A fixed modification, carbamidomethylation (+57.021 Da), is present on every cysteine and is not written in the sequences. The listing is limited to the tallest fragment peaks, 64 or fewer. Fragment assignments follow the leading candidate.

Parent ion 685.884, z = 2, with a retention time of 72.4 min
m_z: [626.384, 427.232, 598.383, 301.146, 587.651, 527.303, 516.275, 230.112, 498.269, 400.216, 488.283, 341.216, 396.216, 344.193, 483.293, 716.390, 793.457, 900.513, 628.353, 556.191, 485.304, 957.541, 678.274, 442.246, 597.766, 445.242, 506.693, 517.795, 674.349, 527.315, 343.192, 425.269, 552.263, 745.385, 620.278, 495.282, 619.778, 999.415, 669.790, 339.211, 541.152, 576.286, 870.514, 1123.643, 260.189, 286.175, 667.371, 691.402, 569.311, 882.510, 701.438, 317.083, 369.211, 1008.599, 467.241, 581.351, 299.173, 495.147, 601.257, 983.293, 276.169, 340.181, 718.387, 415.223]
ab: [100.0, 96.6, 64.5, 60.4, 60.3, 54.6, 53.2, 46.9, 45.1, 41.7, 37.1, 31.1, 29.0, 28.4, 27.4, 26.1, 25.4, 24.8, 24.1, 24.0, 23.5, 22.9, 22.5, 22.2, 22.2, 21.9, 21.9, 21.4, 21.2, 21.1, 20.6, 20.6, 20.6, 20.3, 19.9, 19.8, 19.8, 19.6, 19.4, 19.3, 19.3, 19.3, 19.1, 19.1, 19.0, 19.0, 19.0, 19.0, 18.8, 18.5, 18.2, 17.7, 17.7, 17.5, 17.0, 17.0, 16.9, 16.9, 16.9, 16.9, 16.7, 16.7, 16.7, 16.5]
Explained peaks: 230.11 = y2, 301.15 = y3, 626.38 = b7, 745.39 = y7, 870.51 = b9, 1123.64 = b12-H2O
Possible identities:
  VAALTGLPFVTAPN, probability 0.55
Observed mass: 1369.753 Da

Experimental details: Protein digestion was performed with trypsin. Acquisition instrument: timsTOF Pro.